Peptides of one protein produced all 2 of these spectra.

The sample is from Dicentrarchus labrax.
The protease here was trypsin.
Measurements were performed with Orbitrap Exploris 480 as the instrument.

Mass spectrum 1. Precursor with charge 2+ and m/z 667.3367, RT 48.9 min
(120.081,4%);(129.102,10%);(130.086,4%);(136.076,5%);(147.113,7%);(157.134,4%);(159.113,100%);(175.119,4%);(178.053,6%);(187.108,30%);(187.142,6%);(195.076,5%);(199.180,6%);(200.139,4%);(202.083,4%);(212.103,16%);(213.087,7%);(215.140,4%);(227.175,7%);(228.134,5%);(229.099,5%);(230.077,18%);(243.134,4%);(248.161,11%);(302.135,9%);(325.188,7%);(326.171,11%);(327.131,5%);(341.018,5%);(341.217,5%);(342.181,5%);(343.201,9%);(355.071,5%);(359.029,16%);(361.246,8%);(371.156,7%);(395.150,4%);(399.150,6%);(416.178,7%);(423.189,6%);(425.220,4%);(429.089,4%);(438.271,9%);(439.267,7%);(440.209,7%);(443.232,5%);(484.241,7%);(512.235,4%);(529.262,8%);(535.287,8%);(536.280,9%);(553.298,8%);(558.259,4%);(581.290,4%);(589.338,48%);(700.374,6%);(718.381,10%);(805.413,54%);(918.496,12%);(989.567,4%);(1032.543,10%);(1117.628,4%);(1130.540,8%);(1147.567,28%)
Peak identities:
- y1 +K, 147.113
- y2 +T, 248.161
- y3 +L, 361.246
- y5 +PM, 589.338
- y6 +E, 718.381
- y7 +S, 805.413
- y8 +L, 918.496
- y9 +N, 1032.543
- y10 +D, 1147.567
- b2 +SV, 187.108
- b3 +D, 302.135
- b4 +N, 416.178
- b5 +L, 529.262
- y1-H2O, 129.102
- y1-NH3, 130.086
- y6-H2O, 700.374
- y10-NH3, 1130.540
- b4-NH3, 399.150
- b5-NH3, 512.235
- a2, 159.113
- internal-NL-CO, 200.139
- internal-DN-CO, 202.083
- internal-LT, 215.140
- internal-NL, 228.134
- internal-PM, 229.099
- internal-DN, 230.077
- internal-PMLT, 443.232
Best match: SVDNLSEPMLTK
Reliability: 0.99

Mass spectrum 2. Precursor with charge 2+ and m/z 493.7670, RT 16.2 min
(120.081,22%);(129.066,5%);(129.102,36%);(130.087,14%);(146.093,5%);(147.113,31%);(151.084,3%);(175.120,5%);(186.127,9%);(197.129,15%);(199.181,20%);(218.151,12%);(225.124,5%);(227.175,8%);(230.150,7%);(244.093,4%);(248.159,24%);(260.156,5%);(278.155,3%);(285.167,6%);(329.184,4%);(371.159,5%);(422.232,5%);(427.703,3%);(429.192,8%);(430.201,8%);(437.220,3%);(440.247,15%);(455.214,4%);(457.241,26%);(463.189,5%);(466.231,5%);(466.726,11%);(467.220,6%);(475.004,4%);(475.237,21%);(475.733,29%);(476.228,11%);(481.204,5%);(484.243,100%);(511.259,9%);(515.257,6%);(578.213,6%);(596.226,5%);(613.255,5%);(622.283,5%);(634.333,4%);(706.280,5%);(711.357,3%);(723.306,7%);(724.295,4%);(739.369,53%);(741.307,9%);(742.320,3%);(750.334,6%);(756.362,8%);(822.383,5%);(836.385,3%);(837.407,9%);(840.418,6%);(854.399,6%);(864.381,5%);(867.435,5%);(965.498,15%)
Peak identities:
- y1 +K, 147.113
- y2 +T, 248.159
- b2 +GA, 129.066
- b3 +R, 285.167
- b5 +PE, 511.259
- b7 +LD, 739.369
- b8 +T, 840.418
- y1-H2O, 129.102
- y1-NH3, 130.087
- y2-H2O, 230.150
- internal-PELD, 455.214
Best match: GARPELDTK
Reliability: 0.95

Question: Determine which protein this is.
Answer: Complement component C8 gamma chain (CO8G, E6ZIH6).

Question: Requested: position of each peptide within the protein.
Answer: GARPELDTK (118-126), SVDNLSEPMLTK (156-167).

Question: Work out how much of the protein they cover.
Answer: 21 of 206 residues (10%).